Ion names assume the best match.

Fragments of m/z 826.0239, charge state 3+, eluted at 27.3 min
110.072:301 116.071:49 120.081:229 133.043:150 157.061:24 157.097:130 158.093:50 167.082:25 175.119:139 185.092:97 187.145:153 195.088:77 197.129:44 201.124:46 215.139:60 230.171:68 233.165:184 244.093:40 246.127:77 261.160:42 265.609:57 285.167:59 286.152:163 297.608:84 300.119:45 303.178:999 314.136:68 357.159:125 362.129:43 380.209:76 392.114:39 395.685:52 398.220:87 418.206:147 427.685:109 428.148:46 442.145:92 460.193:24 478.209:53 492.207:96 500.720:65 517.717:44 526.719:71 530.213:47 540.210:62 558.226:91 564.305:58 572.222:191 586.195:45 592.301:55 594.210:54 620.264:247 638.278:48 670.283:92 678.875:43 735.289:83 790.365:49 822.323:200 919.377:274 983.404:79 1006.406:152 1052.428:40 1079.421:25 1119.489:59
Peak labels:
| m/z | ion |
|---|---|
| 175.119 | y1 |
| 303.178 | y2 |
| 418.206 | y3 |
| 620.264 | y5 |
| 735.289 | y6 |
| 822.323 | y7 |
| 919.377 | y8 |
| 460.193 | y8(2+) |
| 1006.406 | y9 |
| 1119.489 | y10 |
| 261.160 | b2 |
| 398.220 | b3 |
| 592.301 | b5 |
| 427.685 | b7(2+) |
| 983.404 | b8 |
| 492.207 | b8(2+) |
| 572.222 | b9(2+) |
| 158.093 | y1-NH3 |
| 285.167 | y2-H2O |
| 286.152 | y2-NH3 |
| 380.209 | b3-H2O |
| 790.365 | b7-CH4SO |
| 670.283 | b11-H2O(2+) |
| 233.165 | a2 |
| 564.305 | a5 |
| 157.097 | int. SP-CO |
| 167.082 | int. SP-H2O |
| 185.092 | int. SP |
| 187.145 | int. LT-CO |
| 195.088 | int. HG |
| 197.129 | int. LT-H2O |
| 201.124 | int. IS |
| 215.139 | int. LT |
| 244.093 | int. DQ |
| 300.119 | int. PSD |
| 392.114 | int. M[Oxidation]DE |
| 110.072 | imm. H |
| 120.081 | imm. F |
| 133.043 | imm. C(cam) |
Sequence: LFHGHM[Oxidation]DEC[Carbamidomethyl]LTISPSDSDDQR
P(correct): 0.98
PTMs: oxidation on M6 and carbamidomethylation on C9 | Calculated monoisotopic mass: 2475.0431 Da | Explained intensity: 78% | Backbone bonds with an ion: 15 of 20 | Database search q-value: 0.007 | Precursor neutral mass: 2475.050 Da | Order not shown by the fragments: L1-F2, G4-H5, M6-D7, L10-T11, S17-D18

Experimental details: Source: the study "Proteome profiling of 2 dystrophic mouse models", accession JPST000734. This one is from Mus musculus. Recorded for this sample: strain: C57BL/6 background; material: tibialis anterior muscle; health: mixed: healthy and Duchenne muscular dystrophy models; multiplexed genotypes: wild type, mdx, mdx52 (3 mice each); fraction: IEF fraction 36. Protease used: trypsin. Spectra were recorded on Q Exactive using HCD fragmentation.